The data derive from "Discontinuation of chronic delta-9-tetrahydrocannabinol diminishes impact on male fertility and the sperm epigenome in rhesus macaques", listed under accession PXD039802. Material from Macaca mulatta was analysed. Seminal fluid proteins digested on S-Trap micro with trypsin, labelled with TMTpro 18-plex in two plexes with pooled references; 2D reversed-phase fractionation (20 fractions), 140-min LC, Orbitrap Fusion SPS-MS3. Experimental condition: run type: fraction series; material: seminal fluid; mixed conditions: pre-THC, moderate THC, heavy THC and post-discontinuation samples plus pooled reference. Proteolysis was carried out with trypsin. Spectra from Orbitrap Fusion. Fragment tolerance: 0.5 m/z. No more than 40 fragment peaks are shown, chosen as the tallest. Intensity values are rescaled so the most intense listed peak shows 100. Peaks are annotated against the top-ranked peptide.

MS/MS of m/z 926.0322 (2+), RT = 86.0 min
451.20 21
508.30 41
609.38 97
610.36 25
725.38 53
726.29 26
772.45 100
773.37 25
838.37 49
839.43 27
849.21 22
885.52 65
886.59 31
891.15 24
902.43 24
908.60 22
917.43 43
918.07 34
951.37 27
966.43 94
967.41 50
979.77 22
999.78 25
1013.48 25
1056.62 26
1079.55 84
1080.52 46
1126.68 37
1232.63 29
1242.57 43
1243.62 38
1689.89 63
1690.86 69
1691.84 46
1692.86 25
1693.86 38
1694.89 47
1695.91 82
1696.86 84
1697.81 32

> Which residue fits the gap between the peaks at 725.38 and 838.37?
A gap of 112.99 fits leucine or isoleucine (L/I), residue mass 113.08.

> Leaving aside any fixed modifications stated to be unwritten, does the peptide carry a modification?
Yes. To be listed: a TMTpro tag on the N-terminus and a TMTpro tag on K11.

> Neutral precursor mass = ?
Result 1850.050 Da; calc: (m/z − 1.00728) × 2.

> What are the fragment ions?
772.45: y4, 609.38: y3, 966.43: b6, 1079.55: b7, 885.52: y5, 725.38: b4, 967.41: b6+i, 838.37: b5, 1080.52: b7+i, 1242.57: b8, 917.43: prec-H2O(2+), 508.30: y2, 1243.62: b8+i, 1126.68: y7, 886.59: y5+i, 839.43: b5+i, 726.29: b4+i, 773.37: y4+i, 610.36: y3+i, 1013.48: y6, 451.20: y1

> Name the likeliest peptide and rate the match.
1. (tmtpro)-GSFELQLYTGK(tmtpro), near certain

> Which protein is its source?
Protein-glutamine gamma-glutamyltransferase 4 (TGM4, A0A5F8AHV0), residues 508 to 518; number of other genes with the same peptide: 1.